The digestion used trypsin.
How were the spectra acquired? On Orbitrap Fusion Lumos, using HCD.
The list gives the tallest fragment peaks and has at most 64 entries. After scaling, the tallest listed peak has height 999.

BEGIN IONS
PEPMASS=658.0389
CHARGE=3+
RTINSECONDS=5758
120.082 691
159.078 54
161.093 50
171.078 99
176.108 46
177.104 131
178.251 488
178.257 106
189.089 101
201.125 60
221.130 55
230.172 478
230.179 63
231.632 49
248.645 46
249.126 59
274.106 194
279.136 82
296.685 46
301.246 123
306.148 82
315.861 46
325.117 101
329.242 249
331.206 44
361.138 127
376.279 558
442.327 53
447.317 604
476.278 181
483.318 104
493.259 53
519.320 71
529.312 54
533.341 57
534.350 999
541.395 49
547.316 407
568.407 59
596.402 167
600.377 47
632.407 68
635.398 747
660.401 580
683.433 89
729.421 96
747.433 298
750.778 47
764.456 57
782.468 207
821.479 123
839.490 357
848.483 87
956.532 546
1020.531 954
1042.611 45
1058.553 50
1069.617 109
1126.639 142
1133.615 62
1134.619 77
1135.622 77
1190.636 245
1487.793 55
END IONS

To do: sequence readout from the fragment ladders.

The precursor ion at m/z 658.0389 carries charge 3+, so its neutral mass is 1971.095 Da.

We read the y series from the C-terminus, starting from water plus a proton (19.018):
y1 376.279: +357.261 = K(+229.16)
y2 447.317: +71.038 = A
y3 534.350: +87.033 = S
y4 635.398: +101.048 = T
y5 782.468: +147.070 = F
y6 839.490: +57.022 = G
Subtract the last y ion from the whole peptide (MH+): 1132.61 = an unresolved gap

b ions, from the N-terminus, starting at a proton (1.007):
b1 329.242: +328.235 = V with the terminal +229.16
b2 476.278: +147.036 = M(+15.99)
b3 547.316: +71.038 = A
b4 660.401: +113.085 = L/I
b5 747.433: +87.032 = S
b6 848.483: +101.050 = T
b8 1020.531: +172.048 = a gap (could be D + G, in either order)
b9 1133.615: +113.084 = L/I
b10 1190.636: +57.021 = G

Partial sequence: [TMT6plex]-VM[Oxidation]ALST(172.048 Da)LGFTSAK[TMT6plex]. Mass does not tell L from I, so L stands for either.

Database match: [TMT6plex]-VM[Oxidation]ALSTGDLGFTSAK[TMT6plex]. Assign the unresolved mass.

GD accounts for the 172.048 gap (calc. 172.048).
The whole peptide comes to 1971.075 Da, against 1971.095 measured.

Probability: 99%
Peak labels: {"534.350": "y3", "1020.531": "b8", "635.398": "y4", "120.082": "immonium F", "447.317": "y2", "660.401": "b4", "376.279": "y1", "956.532": "b8-CH4SO", "230.172": "cleaved tag", "547.316": "b3", "839.490": "y6", "747.433": "b5", "329.242": "b1", "1190.636": "b10", "782.468": "y5", "274.106": "TGD internal", "476.278": "b2", "596.402": "b4-CH4SO", "1126.639": "b10-CH4SO", "361.138": "STGD internal", "301.246": "a1", "821.479": "y6-H2O", "1069.617": "b9-CH4SO", "483.318": "b3-CH4SO", "189.089": "ST internal", "171.078": "ST-H2O internal", "729.421": "b5-H2O", "683.433": "b5-CH4SO", "848.483": "b6", "306.148": "GFT internal", "1135.622": "b9 iso2", "1134.619": "b9 iso1", "519.320": "a3", "632.407": "a4", "1133.615": "b9", "201.125": "LS internal", "249.126": "FT internal", "764.456": "y5-H2O", "221.130": "FT-CO internal", "159.078": "TG internal", "161.093": "ST-CO internal"}